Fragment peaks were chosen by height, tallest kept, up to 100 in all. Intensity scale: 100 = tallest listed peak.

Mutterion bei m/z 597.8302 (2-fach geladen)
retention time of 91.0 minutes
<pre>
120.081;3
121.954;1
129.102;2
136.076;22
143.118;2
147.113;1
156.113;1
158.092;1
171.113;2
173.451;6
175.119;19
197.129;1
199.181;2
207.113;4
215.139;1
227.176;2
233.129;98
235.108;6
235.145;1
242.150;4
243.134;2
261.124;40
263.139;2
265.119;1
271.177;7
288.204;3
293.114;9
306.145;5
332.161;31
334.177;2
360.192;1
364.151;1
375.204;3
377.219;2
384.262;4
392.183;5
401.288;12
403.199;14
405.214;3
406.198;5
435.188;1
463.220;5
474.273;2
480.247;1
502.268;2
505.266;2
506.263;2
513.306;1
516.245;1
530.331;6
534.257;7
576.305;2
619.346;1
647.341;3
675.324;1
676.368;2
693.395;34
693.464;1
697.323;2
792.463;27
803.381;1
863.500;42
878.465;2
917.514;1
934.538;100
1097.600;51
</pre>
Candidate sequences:
1. PYAAVYEIIR (confident, 99%)
PTMs: none | Molecular formula: C57H87N13O15 | Calculated monoisotopic mass: 1193.6445 Da | Bonds covered: 9 of 9 | Measured neutral mass: 1193.646 Da | Stretches of unproven order: none
Fragment assignments:
- y(8)+, 934.54
- a(2)+, 233.13
- y(9)+, 1097.60
- y(7)+, 863.50
- b(2)+, 261.12
- y(5)+, 693.40
- b(3)+, 332.16
- y(6)+, 792.46
- Imm-Y, 136.08
- y(1)+, 175.12
- b(4)+, 403.20
- y(3)+, 401.29
- int. YE, 293.11
- y(2)-NH3+, 271.18
- int. YA, 235.11
- y(4)+, 530.33
- int. YAA, 306.15
- int. AVYE, 463.22
- int. VYE, 392.18
- int. YEI, 406.20
- int. AAV, 242.15
- int. YA-CO, 207.11
- y(3)-NH3+, 384.26
- y(2)+, 288.20
- a(4)+, 375.20
- int. YAAV, 405.21
- int. AV-CO, 143.12
- a(5)+, 474.27
- int. AV, 171.11
- int. VYEI, 505.27
- int. II, 227.18
- y(5)-NH3+, 676.37
- int. VY, 263.14
- int. AVY, 334.18
- b(5)+, 502.27
- int. II-CO, 199.18
- int. EI, 243.13
- y(8)-NH3+, 917.51
- int. VY-CO, 235.15
- y(4)-NH3+, 513.31
- int. YE-CO, 265.12
- y(1)-NH3+, 158.09
- int. EI-CO, 215.14

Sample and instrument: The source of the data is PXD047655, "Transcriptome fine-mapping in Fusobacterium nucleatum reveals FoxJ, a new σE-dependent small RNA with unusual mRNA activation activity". Sample source (organism): Fusobacterium nucleatum subsp. nucleatum ATCC 23726. Sample details: strain: ATCC 23726; material: cells; genome: NZ_CP028109.1. Proteolysis: trypsin. These are HCD spectra acquired on Orbitrap Fusion.